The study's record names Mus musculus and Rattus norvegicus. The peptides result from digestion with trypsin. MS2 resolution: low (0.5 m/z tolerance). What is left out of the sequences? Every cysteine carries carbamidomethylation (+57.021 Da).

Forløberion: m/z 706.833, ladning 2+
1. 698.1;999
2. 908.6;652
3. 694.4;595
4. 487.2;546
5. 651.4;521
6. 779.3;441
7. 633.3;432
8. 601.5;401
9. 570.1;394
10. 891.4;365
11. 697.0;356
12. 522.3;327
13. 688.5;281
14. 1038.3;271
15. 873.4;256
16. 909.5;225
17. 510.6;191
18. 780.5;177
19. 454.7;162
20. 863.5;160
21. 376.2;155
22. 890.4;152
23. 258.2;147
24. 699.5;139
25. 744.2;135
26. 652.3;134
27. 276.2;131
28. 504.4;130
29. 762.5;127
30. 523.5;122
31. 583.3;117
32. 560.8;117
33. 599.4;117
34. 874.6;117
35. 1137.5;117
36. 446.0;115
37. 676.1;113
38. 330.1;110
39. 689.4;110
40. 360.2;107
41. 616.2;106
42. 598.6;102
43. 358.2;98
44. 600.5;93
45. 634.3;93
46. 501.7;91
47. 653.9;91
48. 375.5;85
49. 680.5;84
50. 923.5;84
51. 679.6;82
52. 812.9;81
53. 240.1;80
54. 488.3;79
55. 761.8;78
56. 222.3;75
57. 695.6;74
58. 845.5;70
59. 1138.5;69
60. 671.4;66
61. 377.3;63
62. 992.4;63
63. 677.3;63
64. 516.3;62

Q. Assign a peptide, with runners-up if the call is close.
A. (pyro)-QYTEEKEFVEK (firm, 99%)

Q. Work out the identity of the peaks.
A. 258.2 y2-H2O or b2-NH3 | 276.2 y2 | 358.2 y3-NH3 or b3-H2O | 376.2 b3 | 454.7 y7++ | 487.2 b4-H2O | 488.3 b4-H2O 13C | 522.3 y4 | 570.1 y9++ | 616.2 b5-H2O | 651.4 y5 | 652.3 y5 13C | 698.1 precursor-H2O++ | 744.2 b6-H2O | 779.3 y6 | 780.5 y6 13C | 873.4 b7-H2O | 874.6 b7-H2O 13C | 891.4 b7 | 908.6 y7 | 909.5 y7 13C | 1038.3 b8 | 1137.5 b9

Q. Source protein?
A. Ral GTPase-activating protein subunit alpha-1 (Ralgapa1, Q6GYP7, Mus musculus), residues 1727 to 1737; number of other genes with the same peptide: 1.

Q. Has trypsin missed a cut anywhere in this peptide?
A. Missed cleavages: 1; C-terminal to K6.

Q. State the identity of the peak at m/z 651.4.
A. For m/z 651.4, the assignment is y5: the last 5 residues (EFVEK), charge 1+.

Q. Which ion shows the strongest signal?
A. m/z: 698.1 | Ion: precursor-H2O++ | Description: the whole peptide after loss of water